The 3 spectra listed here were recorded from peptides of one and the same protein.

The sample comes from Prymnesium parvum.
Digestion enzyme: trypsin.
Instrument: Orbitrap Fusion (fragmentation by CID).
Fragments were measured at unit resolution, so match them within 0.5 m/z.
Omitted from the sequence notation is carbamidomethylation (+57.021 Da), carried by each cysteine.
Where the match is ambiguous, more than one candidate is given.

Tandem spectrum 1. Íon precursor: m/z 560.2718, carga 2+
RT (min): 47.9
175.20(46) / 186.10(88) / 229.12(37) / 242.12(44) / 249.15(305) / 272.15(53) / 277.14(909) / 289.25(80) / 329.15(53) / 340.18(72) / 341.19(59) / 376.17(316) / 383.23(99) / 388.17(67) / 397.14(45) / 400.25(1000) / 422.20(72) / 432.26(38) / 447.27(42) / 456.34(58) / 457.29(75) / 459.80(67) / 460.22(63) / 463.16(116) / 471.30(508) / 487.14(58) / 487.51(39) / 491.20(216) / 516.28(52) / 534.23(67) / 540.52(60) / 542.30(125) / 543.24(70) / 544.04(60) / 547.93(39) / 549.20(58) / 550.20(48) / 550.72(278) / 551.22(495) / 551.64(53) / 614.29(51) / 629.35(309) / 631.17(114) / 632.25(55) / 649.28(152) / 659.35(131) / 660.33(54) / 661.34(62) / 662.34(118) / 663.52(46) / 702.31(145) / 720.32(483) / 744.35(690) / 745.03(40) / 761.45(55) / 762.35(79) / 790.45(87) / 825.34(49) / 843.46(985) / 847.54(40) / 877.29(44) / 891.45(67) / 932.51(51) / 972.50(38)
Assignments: 400.25 = y4; 843.46 = y9; 277.14 = b2; 744.35 = y8; 471.30 = y5; 551.22 = p-H2O^2; 720.32 = b7; 376.17 = b3; 629.35 = y7; 249.15 = a2; 491.20 = b4; 649.28 = b6; 702.31 = b7-H2O; 463.16 = a4; 631.17 = b6-H2O; 383.23 = y4-NH3; 422.20 = y9^2; 534.23 = a5; 632.25 = b6-H2O+i; 825.34 = y9-H2O; 175.20 = y1; 972.50 = y10
Peptide call: FEVDASAPAGR
Confidence: 0.98
Other possibilities: none

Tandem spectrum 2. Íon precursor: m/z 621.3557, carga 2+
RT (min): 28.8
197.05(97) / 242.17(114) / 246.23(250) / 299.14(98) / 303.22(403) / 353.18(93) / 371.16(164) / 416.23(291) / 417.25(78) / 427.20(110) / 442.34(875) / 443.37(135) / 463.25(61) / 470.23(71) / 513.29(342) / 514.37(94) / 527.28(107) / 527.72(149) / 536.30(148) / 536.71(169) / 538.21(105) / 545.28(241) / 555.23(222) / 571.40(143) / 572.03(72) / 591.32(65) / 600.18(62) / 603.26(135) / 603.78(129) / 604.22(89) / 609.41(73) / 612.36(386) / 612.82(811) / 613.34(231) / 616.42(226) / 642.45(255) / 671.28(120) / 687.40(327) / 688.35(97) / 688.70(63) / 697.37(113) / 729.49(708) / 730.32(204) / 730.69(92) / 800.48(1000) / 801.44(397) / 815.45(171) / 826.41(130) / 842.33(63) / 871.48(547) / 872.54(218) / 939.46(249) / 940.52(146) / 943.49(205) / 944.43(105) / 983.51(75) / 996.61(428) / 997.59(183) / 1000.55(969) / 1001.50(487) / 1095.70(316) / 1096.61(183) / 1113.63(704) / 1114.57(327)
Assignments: 800.48 = y8; 1000.55 = y10; 442.34 = y4 or b4; 612.82 = p-H2O^2; 729.49 = y7; 1113.63 = y11; 871.48 = y9; 1001.50 = y10+i; 996.61 = b10; 801.44 = y8+i; 513.29 = b5; 1114.57 = y11+i; 1095.70 = b11; 642.45 = y6; 246.23 = y2; 872.54 = y9+i; 730.32 = y7+i; 997.59 = b10+i; 371.16 = b3; 571.40 = y5; 671.28 = b7; 242.17 = b2; 514.37 = b5+i; 353.18 = b3-H2O; 983.51 = y10-NH3; 600.18 = b6
Peptide call: KIEAASAEPVVK
Confidence: 0.99
Other possibilities: none

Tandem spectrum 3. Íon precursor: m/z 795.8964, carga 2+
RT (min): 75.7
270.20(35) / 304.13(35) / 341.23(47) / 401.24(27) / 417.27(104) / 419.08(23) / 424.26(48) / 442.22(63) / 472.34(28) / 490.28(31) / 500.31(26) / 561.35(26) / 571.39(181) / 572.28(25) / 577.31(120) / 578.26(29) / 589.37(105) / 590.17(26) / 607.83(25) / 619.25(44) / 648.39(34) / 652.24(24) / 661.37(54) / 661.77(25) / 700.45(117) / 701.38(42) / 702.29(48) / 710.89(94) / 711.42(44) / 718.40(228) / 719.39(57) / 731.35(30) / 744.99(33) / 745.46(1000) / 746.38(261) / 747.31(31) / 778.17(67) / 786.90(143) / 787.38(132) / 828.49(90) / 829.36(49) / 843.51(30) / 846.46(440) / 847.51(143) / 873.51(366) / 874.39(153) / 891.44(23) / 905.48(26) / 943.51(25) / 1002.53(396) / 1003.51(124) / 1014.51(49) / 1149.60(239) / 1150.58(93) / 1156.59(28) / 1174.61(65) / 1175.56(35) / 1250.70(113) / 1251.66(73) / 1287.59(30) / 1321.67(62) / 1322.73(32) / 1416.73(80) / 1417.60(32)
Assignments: 745.46 = y6; 846.46 = b8; 1002.53 = y8; 873.51 = y7; 746.38 = y6+i; 1149.60 = y9; 718.40 = b7; 571.39 = b6-H2O; 874.39 = y7+i; 847.51 = b8+i; 786.90 = p-H2O^2; 1003.51 = y8+i; 577.31 = y4; 700.45 = b7-H2O; 1250.70 = y10; 589.37 = b6; 417.27 = y3; 710.89 = y12^2; 1150.58 = y9+i; 828.49 = b8-H2O; 1416.73 = b13; 1251.66 = y10+i; 1174.61 = b11; 442.22 = b5; 1321.67 = y11; 719.39 = b7+i; 661.37 = y11^2; 1014.51 = b10; 424.26 = b5-H2O; 341.23 = b4; 701.38 = b7-H2O+i; 270.20 = b3; 1175.56 = b11+i; 304.13 = y2; 648.39 = y5; 1417.60 = b13+i; 1322.73 = y11+i; 1287.59 = b12; 578.26 = y4+i; 1156.59 = b11-H2O; 561.35 = a6; 572.28 = b6-H2O+i; 943.51 = b9
Peptide call: AVVATFEQPACLER
Confidence: 0.99
Other possibilities: none

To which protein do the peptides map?
5'-nucleotidase (AB1Y20_008254, A0AB34IWM6).

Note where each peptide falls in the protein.
KIEAASAEPVVK (103-114), AVVATFEQPACLER (395-408), FEVDASAPAGR (519-529).

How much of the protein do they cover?
37 of 631 residues covered (6%).